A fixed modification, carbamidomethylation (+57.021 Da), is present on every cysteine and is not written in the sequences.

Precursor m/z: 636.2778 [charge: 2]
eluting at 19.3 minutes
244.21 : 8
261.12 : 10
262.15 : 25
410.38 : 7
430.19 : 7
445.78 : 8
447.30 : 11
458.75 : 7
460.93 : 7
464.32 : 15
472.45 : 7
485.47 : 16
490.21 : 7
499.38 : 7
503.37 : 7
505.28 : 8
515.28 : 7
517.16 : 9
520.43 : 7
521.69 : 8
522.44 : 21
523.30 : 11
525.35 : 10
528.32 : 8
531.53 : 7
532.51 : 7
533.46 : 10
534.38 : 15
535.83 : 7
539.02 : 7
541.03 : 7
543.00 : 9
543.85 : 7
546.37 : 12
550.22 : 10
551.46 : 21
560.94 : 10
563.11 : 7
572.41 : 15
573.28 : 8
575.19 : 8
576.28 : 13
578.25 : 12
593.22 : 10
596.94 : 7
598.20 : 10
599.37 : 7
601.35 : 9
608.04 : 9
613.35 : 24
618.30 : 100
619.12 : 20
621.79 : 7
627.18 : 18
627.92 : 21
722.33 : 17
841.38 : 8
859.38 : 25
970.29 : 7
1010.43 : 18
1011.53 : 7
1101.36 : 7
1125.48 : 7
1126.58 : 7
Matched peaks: 262.15 y2 +DK; 464.32 y4 +SD; 593.22 y5 +E; 722.33 y6 +E; 859.38 y7 +H; 430.19 y7++; 551.46 y9++ +NQ; 608.04 y10++ +L; 550.22 b5; 1010.43 b9; 1125.48 b10 +D; 244.21 y2-H2O; 576.28 y5-NH3; 841.38 y7-H2O; 627.18 p-H2O++; 1011.53 b9 isotope; 1126.58 b10 isotope
Likeliest peptide: GLNQHEESDDK
ID confidence: secure, 99%
Alternative assignments: none
Molecular formula: C50H78N16O23
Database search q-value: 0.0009
Measured neutral mass: 1270.541 Da
Order not shown by the fragments: N3-Q4, S8-D9

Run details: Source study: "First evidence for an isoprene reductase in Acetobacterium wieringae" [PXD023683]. Recorded for this sample: organism: enrichment culture (Acetobacterium wieringae and Comamonas sp.); material: cells; medium: H2/bicarbonate minimal medium; treatment: isoprene; time: 10 days. Peptides were generated by digestion with trypsin. MS/MS on Orbitrap Fusion Lumos, fragmentation by HCD. Fragments were measured at unit resolution, so match them within 0.5 m/z.